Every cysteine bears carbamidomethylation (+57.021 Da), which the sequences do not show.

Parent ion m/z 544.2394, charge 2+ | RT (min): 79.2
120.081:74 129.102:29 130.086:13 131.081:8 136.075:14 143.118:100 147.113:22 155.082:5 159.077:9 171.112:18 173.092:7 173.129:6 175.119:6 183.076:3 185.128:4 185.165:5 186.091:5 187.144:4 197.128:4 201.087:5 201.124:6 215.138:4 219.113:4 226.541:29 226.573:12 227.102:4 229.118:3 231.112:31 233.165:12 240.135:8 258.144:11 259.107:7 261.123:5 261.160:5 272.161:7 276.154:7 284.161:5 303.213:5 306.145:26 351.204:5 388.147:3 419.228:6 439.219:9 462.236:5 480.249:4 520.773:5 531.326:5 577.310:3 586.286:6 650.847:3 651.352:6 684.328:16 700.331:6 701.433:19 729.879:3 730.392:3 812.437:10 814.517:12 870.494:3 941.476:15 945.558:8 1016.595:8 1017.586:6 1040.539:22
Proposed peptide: [Gln->pyro-Glu]-QFENFYEK (99%)
Calculated mass: 1086.4658 Da; Precursor mass error: -1.5 ppm; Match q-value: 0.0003; Precursor neutral mass: 1086.464 Da
Marked peaks:
| m/z | ion |
|---|---|
| 120.081 | imm(F) |
| 231.112 | a2 |
| 129.102 | y1-H2O |
| 147.113 | y1 |
| 136.075 | imm(Y) |
| 130.086 | y1-NH3 |
| 258.144 | y2-H2O |
| 439.219 | y3 |
| 259.107 | b2 |
| 276.154 | y2 |
| 586.286 | y4 |
| 700.331 | y5 |
| 388.147 | b3 |
Looks chimeric with: EAITSLAMLGIVEKR (3+, m/z 544.31): y1 175.119, b2 201.087, y2 303.213, y4 531.326, y6 701.433, y7 814.517, y8 945.558, y9 1016.595

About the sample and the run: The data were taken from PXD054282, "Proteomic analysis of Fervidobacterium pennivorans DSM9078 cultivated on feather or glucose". Sample: Fervidobacterium pennivorans DSM 9078. Experimental condition: strain: DSM 9078; genome: CP003260. The digestion used trypsin. What were the spectra measured on? Orbitrap Exploris 480.